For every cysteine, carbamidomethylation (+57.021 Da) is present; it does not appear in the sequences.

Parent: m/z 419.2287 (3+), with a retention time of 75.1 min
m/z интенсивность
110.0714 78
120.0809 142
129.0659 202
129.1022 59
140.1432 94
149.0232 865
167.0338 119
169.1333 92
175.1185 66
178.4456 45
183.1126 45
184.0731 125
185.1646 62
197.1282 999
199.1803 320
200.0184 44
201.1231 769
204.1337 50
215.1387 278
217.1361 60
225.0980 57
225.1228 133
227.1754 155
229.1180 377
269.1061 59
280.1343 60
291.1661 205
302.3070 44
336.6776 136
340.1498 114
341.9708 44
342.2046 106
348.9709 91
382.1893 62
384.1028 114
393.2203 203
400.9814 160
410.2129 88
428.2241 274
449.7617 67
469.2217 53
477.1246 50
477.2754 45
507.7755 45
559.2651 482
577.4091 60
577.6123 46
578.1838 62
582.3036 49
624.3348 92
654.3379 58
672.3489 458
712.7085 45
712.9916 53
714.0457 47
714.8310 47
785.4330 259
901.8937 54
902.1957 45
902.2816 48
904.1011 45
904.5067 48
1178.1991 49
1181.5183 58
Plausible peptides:
* EIDLLLMHSGK: 0.99
Calculated monoisotopic mass: 1254.6642 Da | Mass error: +0.0 ppm | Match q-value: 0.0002 | Source protein: 60s ribosomal protein l32 (A0A0F7SUB6) | Taxon: Phaffia rhodozyma | Neutral mass: 1254.664 Da
What each peak is:
* 110.0714 = immonium H
* 129.1022 = y1-18
* 204.1337 = y2
* 215.1387 = a2
* 225.1228 = b2-18
* 280.1343 = y5^2
* 291.1661 = y3
* 336.6776 = y6^2
* 340.1498 = b3-18
* 342.2046 = internal IDL
* 382.1893 = internal LMH
* 393.2203 = y7^2
* 410.2129 = y4-18
* 428.2241 = y4
* 449.7617 = y8^2
* 469.2217 = internal LMHS
* 559.2651 = y5
* 654.3379 = y6-18
* 672.3489 = y6
* 785.4330 = y7

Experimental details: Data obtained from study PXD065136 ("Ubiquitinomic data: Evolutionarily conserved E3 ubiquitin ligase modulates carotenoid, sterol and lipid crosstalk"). The sample was obtained from Phaffia rhodozyma. The sample: strain: CBS 6938; material: cells; time: 12 h culture; extract: K-ε-GG ubiquitin remnant peptide enrichment. Enzyme used for proteolysis: trypsin. The instrument in this experiment was Q Exactive HF-X; ions were fragmented by HCD.